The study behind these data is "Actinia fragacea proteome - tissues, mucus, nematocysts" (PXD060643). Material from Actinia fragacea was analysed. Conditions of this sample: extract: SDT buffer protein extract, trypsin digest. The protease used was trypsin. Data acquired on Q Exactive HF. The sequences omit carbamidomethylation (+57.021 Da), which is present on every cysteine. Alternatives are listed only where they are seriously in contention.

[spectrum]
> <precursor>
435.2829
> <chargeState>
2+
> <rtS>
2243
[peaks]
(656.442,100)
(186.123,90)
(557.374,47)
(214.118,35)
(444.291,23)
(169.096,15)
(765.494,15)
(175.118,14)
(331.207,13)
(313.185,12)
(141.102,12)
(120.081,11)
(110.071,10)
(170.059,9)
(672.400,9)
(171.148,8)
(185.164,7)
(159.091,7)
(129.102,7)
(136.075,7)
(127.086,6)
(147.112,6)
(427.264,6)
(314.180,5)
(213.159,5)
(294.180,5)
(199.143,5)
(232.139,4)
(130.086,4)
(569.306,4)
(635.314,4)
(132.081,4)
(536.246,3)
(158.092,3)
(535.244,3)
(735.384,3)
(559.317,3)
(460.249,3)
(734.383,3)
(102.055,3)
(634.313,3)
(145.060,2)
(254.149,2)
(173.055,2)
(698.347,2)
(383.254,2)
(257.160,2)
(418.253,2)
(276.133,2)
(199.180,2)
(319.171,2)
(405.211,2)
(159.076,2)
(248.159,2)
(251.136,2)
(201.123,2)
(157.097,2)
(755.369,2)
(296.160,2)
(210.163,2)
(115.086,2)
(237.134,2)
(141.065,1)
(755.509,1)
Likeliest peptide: NVVILGVR
Confidence: confident, 99%
Modifications: none | Elemental formula: C39H72N12O10 | Calculated mass: 868.5494 Da | Matched intensity: 67% | Bonds covered: 6 of 7 | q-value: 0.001 | Protein: LOW QUALITY PROTEIN: MAM and LDL-receptor class A domain-containing protein 2-like (LOC116291549, A0A6P8HPJ0) | Residues: 372-379
Peaks accounted for: 129.102 -> int. GV-CO, 157.097 -> int. GV, 158.092 -> y1-NH3, 171.148 -> int. VV-CO, 175.118 -> y1, 185.164 -> int. VI-CO, 186.123 -> a2, 199.143 -> int. VV, 213.159 -> int. VI, 214.118 -> b2, 257.160 -> y2-NH3, 296.160 -> b3-NH3, 313.185 -> b3, 314.180 -> y3-NH3, 331.207 -> y3, 427.264 -> y4-NH3, 444.291 -> y4, 557.374 -> y5, 656.442 -> y6, 755.509 -> y7